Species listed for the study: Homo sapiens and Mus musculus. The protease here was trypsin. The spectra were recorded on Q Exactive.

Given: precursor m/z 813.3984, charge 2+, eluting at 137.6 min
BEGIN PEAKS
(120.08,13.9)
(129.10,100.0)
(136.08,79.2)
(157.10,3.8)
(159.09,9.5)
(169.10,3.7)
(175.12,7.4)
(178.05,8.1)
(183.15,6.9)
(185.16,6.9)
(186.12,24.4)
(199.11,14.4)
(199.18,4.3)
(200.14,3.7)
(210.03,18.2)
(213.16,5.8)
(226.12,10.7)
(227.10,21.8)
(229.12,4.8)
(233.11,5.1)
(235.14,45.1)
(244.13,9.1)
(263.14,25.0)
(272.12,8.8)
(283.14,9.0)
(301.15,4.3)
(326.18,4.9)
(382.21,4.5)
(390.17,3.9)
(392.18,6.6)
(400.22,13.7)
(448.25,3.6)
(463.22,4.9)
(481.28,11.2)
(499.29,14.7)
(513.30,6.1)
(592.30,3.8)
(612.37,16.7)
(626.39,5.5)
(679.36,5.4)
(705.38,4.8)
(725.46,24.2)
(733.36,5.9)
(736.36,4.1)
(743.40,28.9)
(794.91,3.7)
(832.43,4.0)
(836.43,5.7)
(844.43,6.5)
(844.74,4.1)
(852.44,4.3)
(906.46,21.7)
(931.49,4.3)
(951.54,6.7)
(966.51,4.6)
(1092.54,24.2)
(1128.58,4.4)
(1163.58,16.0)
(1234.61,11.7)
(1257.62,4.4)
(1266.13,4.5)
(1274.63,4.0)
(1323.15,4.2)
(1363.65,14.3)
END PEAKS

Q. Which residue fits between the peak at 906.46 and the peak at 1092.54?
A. A gap of 186.08 fits tryptophan (W), residue mass 186.08.

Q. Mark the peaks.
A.
- imm(Y), 136.08
- a2, 235.14
- y5, 743.40
- b2, 263.14
- y7, 1092.54
- y6, 906.46
- y8, 1163.58
- y10, 1363.65
- y9, 1234.61
- imm(W), 159.09
- int(EAA), 272.12
- y1, 175.12
- b3, 392.18
- b4, 463.22

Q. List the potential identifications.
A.
#1 YVEAAWYPWWVR (99%)

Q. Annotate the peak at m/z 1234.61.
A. m/z 1234.61 is identified as y9, representing the last 9 residues (AAWYPWWVR), charge 1+.

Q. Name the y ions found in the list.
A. y1, y5, y6, y7, y8, y9 and y10.